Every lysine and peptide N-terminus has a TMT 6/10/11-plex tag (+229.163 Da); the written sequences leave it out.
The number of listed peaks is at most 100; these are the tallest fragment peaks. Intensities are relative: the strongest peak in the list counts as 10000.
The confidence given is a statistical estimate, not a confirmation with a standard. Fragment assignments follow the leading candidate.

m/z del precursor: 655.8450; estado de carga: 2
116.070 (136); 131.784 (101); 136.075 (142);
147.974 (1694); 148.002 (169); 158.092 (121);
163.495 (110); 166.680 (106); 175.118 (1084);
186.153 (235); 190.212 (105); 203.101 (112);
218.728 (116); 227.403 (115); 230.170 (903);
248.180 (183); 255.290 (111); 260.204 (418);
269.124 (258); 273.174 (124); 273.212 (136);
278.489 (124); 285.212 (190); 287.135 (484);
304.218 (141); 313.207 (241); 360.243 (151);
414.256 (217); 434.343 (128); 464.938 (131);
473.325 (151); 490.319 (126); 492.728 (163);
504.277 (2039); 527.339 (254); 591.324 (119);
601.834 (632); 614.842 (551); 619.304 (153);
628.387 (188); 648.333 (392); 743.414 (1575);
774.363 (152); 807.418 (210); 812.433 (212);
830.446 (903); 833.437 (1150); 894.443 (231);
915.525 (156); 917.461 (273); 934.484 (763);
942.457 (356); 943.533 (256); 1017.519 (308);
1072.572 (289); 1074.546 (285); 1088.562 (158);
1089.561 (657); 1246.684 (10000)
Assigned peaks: [(175.118, "y1"), (504.277, "y4"), (619.304, "y5"), (833.437, "y7"), (934.484, "y8"), (807.418, "b5"), (894.443, "b6"), (158.092, "y1-NH3"), (287.135, "y2-NH3"), (917.461, "y8-NH3"), (414.256, "b2-CH4SO"), (527.339, "b3-CH4SO"), (628.387, "b4-CH4SO"), (743.414, "b5-CH4SO"), (830.446, "b6-CH4SO"), (943.533, "b7-CH4SO"), (1072.572, "b8-CH4SO"), (230.170, "cleaved tag")]
Putative peptide: M[+15.9949]TLTDSIER
ID confidence: 99%
Other possibilities: none close
PTMs: oxidation on M1
Calculated monoisotopic mass: 1309.6751 Da
Mass error: +0.3 ppm
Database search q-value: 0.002
Order not fixed by the main ion series: L3-T4, I7-E8

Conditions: Material from Canis lupus familiaris was analysed. Sample details: strain: MDCK-II. Protease for the digest: trypsin. Instrument: Orbitrap Fusion Lumos.